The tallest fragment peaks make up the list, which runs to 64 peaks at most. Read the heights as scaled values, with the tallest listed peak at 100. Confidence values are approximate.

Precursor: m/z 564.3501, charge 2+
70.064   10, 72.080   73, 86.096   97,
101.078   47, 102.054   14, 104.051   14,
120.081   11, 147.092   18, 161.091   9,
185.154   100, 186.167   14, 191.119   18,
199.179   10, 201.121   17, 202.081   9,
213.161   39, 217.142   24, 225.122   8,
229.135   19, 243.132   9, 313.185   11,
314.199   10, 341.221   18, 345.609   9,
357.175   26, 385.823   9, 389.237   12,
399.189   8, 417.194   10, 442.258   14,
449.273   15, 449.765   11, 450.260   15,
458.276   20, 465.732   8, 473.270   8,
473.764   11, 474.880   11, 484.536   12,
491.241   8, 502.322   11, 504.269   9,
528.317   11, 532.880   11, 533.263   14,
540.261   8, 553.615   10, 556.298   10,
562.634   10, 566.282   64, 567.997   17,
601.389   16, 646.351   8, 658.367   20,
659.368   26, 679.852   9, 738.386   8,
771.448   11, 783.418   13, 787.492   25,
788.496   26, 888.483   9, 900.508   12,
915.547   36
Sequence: VLQSVVIELK
Match confidence: 99%
Runners-up: none close
Modified residues: none | Elemental formula: C52H94N12O15 | Error: -9.3 ppm | Backbone bonds with an ion: 5 of 9 | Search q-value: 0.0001 | Protein: Na(+)-translocating NADH-quinone reductase subunit A (nqrA, G4STG3) | Species: Methylotuvimicrobium alcaliphilum | Neutral mass: 1126.686 Da | Residues whose order the peaks leave open: V1-L2, S4-V5, E8-K10
Explained peaks: 72.080 (imm V), 86.096 (imm L/I), 102.054 (imm E), 213.161 (b2), 341.221 (b3), 389.237 (y3), 449.273 (y8-18^2), 449.765 (y8-17^2), 458.276 (y8^2), 502.322 (y4), 601.389 (y5), 787.492 (y7), 915.547 (y8)

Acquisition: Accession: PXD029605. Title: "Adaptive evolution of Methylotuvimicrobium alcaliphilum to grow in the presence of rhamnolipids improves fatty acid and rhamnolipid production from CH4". Organism of origin: Methylotuvimicrobium alcaliphilum 20Z. Experimental condition: material: cells; medium: Pi medium with methane. Cleaved with trypsin. The peptides were measured on 6550 iFunnel Q-TOF LC/MS.